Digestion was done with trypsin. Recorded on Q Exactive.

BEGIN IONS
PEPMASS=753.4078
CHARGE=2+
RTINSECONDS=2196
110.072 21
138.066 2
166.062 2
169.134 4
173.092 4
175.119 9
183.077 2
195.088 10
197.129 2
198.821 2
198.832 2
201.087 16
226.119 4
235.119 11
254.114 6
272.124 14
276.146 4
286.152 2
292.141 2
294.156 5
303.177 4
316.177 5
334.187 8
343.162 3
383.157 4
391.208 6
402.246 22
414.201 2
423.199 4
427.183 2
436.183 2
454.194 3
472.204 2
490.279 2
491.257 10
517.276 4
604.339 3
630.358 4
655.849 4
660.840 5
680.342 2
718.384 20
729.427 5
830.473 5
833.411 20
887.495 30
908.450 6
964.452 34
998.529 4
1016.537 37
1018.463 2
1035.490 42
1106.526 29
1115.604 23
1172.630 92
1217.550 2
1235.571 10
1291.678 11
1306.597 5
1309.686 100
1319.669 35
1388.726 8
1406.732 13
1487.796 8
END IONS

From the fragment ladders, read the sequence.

Precursor: m/z 753.4078; charge: 2+; neutral mass: 1504.801 Da.

With water plus a proton (19.018) as the starting point, the y ladder from the C-terminus reads:
y1 175.119: +156.101 = R
y2 303.177: +128.058 = Q
y3 402.246: +99.069 = V
y4 517.276: +115.030 = D
y5 630.358: +113.082 = L/I
y6 729.427: +99.069 = V
y7 830.473: +101.046 = T
y8 887.495: +57.022 = G
y9 1016.537: +129.042 = E
y10 1115.604: +99.067 = V
y11 1172.630: +57.026 = G
y12 1309.686: +137.056 = H
y13 1406.732: +97.046 = P
Step from the final y ion to the whole peptide (MH+): 99.08 = V

b series, read from the N-terminus, beginning at a proton (1.007):
b2 197.129: +196.122 = a gap that may be P + V (this step gives no order)
b3 334.187: +137.058 = H
b4 391.208: +57.021 = G
b5 490.279: +99.071 = V

VPHGVEGTVIDVQR matches; calculated mass 1504.800 Da. The ladders do not distinguish L from I.

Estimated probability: 99%
Peak annotations:
1309.686 y12
1172.630 y11
1016.537 y9
887.495 y8
1115.604 y10
402.246 y3
110.072 H immonium
1406.732 y13
1291.678 y12-H2O
235.119 internal PH
195.088 internal HG
175.119 y1
334.187 b3
1388.726 y13-H2O
391.208 b4
316.177 b3-H2O
294.156 internal HGV
830.473 y7
729.427 y6
303.177 y2
630.358 y5
169.134 a2
998.529 y9-H2O
423.199 internal HGVE
517.276 y4
343.162 internal DVQ
286.152 y2-NH3
490.279 b5
197.129 b2
292.141 internal PHG
Probable co-eluting peptide: EAAEAAMDNISTQR (2+, m/z 753.85): b2 201.087, b3 272.124, b5 472.204, y4 491.257, y5 604.339, y6 718.384, y7 833.411, y8 964.452, y9 1035.490, y10 1106.526, y11 1235.571